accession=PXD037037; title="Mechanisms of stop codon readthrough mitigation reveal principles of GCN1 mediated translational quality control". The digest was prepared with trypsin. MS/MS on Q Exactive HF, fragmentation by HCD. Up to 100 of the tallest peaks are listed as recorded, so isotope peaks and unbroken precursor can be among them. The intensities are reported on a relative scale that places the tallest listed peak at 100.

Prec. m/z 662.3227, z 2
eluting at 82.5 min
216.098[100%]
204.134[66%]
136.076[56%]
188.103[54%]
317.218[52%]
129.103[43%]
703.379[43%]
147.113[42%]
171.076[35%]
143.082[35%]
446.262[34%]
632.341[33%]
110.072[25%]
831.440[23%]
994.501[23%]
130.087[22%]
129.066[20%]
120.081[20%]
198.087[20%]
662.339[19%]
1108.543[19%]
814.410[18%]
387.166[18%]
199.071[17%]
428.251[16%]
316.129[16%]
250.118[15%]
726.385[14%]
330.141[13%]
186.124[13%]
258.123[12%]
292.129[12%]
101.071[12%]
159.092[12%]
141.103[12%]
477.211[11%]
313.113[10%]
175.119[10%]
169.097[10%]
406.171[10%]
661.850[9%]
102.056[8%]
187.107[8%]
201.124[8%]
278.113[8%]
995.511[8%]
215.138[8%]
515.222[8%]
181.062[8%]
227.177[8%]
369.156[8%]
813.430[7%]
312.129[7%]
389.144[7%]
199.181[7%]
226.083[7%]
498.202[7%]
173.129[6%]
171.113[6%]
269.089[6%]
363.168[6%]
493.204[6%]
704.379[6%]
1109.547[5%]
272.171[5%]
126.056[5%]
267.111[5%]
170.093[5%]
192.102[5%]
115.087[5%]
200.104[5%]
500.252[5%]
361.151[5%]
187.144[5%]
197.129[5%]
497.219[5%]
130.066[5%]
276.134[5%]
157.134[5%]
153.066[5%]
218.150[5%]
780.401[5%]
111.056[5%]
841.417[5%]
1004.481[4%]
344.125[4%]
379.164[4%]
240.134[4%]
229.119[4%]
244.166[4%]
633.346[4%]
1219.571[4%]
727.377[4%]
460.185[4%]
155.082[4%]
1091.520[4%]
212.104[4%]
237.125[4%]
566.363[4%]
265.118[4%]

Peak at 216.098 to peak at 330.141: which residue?
The separation is 114.043, consistent with asparagine (N) at residue mass 114.043.

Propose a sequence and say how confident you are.
NTNYQAWELGK
ID confidence: secure, 99%

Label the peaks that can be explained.
147.11 = y(1) +K, 204.13 = y(2) +G, 317.22 = y(3) +L, 446.26 = y(4) +E, 632.34 = y(5) +W, 703.38 = y(6) +A, 831.44 = y(7) +Q, 994.50 = y(8) +Y, 1108.54 = y(9) +N, 216.10 = b(2) +NT, 330.14 = b(3) +N, 493.20 = b(4) +Y, 129.10 = y(1)-18, 130.09 = y(1)-17, 186.12 = y(2)-18, 187.11 = y(2)-17, 428.25 = y(4)-18, 813.43 = y(7)-18, 814.41 = y(7)-17, 1091.52 = y(9)-17, 198.09 = b(2)-18, 199.07 = b(2)-17, 312.13 = b(3)-18, 313.11 = b(3)-17, 188.10 = a(2), 171.11 = internal-LG, 200.10 = internal-QA, 250.12 = internal-NY-28, 258.12 = internal-AW, 278.11 = internal-NY, 292.13 = internal-YQ, 316.13 = internal-WE, 361.15 = internal-TNY-18, 363.17 = internal-YQA, 369.16 = internal-AWE-18, 379.16 = internal-TNY, 387.17 = internal-AWE, 406.17 = internal-NYQ, 477.21 = internal-NYQA, 500.25 = internal-AWEL, 515.22 = internal-QAWE, 101.07 = Q immonium, 102.06 = E immonium, 136.08 = Y immonium, 159.09 = W immonium, 633.35 = y(5) isotope, 704.38 = y(6) isotope, 995.51 = y(8) isotope, 1109.55 = y(9) isotope

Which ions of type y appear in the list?
y1, y2, y3, y4, y5, y6, y7, y8 and y9.

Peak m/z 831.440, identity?
m/z 831.440, ion y(7), the last 7 residues (QAWELGK), charge 1+.

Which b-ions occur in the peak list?
b2, b3 and b4.